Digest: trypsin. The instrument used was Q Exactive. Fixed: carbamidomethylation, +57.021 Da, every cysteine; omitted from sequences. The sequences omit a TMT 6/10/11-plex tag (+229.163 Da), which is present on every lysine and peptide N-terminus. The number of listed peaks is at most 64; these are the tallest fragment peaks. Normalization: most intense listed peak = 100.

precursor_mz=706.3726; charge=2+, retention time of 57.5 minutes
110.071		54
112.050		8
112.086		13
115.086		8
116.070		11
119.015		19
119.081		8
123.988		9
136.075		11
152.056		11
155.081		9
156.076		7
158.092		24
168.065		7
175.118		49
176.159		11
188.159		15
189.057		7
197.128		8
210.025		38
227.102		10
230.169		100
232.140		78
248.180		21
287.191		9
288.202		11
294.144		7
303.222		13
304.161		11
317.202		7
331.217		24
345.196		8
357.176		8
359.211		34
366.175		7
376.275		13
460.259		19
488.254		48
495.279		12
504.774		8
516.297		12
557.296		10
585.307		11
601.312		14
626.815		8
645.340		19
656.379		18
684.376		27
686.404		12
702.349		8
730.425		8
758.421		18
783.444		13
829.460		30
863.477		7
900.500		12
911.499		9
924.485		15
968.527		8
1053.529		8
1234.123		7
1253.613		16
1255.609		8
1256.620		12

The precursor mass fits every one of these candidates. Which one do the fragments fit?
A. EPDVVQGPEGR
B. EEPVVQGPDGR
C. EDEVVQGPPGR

Choice B (EEPVVQGPDGR). Matched b and y ions per candidate: 4 for A, 11 for B and 5 for C.

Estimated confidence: near certain, 99%
Fragment matches:
175.118 y1 +R
232.140 y2 +G
924.485 y9
1053.529 y10 +E
359.211 b1 +E
488.254 b2 +E
585.307 b3 +P
684.376 b4 +V
783.444 b5 +V
911.499 b6 +Q
968.527 b7 +G
158.092 y1-NH3
331.217 a1
460.259 a2
656.379 a4
112.086 imm(R-NH3)
230.169 whole tag